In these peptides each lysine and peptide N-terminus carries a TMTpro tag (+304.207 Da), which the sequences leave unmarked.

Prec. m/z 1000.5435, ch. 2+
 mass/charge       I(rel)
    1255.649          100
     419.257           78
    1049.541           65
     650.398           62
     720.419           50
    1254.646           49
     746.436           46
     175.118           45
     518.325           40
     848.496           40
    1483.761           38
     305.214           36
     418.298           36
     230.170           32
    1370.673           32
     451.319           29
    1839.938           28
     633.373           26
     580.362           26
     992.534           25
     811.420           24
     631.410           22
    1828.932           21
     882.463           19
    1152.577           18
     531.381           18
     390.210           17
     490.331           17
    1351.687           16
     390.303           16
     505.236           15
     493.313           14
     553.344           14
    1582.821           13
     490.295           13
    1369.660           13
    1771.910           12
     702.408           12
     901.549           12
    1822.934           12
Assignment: NVLDTSW[Dioxidation]PTPPPALR 90%
Mods: dioxidation on W7 | Molecular formula: C84[13C]7H143N21[15N]2O27 | Neutral mass: 1999.072 Da | Order taken from the database: T5-W7, P8-T9, P11-L14
Labelled peaks: 175.118 -> y1, 305.214 -> tag ion, 419.257 -> b1, 490.331 -> a2, 518.325 -> b2, 553.344 -> y5, 631.410 -> b3, 633.373 -> y6-NH3, 650.398 -> y6, 746.436 -> b4, 848.496 -> y8, 1049.541 -> y9-NH3, 1152.577 -> b7, 1254.646 -> y11, 1369.660 -> y12

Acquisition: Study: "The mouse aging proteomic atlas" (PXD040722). The sample comes from Mus musculus. Sample conditions: strain: C57BL/6J; genotype: wild type; mixed in run: ages 6, 15, 24 and 30 months. Proteolysis was carried out with trypsin. MS instrument: Orbitrap Fusion Lumos.